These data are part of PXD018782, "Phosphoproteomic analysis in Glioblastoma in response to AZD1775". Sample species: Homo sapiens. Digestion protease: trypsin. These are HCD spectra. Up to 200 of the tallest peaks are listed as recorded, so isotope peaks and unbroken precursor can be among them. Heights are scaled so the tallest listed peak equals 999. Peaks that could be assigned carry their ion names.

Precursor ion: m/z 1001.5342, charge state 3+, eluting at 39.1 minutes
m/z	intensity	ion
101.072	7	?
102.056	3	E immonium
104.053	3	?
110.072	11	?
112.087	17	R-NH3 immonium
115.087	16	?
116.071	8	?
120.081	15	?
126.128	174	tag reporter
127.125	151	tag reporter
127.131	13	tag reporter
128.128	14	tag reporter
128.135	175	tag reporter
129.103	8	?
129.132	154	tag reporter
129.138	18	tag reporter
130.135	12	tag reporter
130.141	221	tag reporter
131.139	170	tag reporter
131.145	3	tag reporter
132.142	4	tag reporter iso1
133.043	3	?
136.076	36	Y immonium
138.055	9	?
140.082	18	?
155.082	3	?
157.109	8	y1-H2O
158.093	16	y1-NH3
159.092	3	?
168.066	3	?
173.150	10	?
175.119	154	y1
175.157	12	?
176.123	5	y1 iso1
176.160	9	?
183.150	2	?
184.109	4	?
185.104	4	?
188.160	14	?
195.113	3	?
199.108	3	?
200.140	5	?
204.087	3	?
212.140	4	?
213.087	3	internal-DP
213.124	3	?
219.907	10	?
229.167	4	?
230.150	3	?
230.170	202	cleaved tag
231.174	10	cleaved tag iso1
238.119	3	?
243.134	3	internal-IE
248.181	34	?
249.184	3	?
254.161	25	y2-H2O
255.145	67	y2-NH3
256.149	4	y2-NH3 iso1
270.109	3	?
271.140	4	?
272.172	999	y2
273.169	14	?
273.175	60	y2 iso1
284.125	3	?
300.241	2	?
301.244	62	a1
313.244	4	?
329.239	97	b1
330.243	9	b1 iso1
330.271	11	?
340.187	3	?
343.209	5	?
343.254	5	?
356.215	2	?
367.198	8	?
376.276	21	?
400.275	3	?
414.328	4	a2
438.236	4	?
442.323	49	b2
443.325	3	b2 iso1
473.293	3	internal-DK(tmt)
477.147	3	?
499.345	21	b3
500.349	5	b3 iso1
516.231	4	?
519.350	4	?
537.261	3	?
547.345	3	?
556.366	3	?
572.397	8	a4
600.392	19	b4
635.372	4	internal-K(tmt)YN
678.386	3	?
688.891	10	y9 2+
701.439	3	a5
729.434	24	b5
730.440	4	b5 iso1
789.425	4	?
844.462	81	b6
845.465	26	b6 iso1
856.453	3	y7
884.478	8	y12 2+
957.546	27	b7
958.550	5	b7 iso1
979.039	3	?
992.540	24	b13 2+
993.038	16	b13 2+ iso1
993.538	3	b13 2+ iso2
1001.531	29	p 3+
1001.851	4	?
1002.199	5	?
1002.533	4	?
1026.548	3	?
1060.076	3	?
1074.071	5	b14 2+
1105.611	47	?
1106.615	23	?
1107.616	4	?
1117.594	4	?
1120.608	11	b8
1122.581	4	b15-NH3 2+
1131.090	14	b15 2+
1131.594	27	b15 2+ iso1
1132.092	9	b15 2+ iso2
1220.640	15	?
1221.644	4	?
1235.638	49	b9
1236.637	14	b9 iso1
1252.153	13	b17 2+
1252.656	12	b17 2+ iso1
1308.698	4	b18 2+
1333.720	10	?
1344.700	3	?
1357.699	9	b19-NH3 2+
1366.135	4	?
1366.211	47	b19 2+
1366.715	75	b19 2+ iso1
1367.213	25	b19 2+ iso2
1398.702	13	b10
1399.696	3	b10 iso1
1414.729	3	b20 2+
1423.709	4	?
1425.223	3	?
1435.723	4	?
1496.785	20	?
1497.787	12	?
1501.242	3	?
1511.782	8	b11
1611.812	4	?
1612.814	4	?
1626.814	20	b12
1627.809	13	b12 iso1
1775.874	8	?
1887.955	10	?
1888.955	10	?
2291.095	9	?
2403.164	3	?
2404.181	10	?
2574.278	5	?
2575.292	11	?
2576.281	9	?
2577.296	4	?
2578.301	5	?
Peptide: (tmt)-VLGTEDLYDYIDK(tmt)YNIELDPR
Probability correct: 99%
Close rivals: none
Monoisotopic mass: 3001.5690 Da; Precursor error: +3.9 ppm; Matched intensity: 85%; Bonds covered: 19 of 20; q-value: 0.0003; Source protein: Casein kinase II subunit alpha (CSNK2A1, P68400); Position in protein: 248-268; Precursor neutral mass: 3001.581 Da; Residues the ladder does not order: I16-E17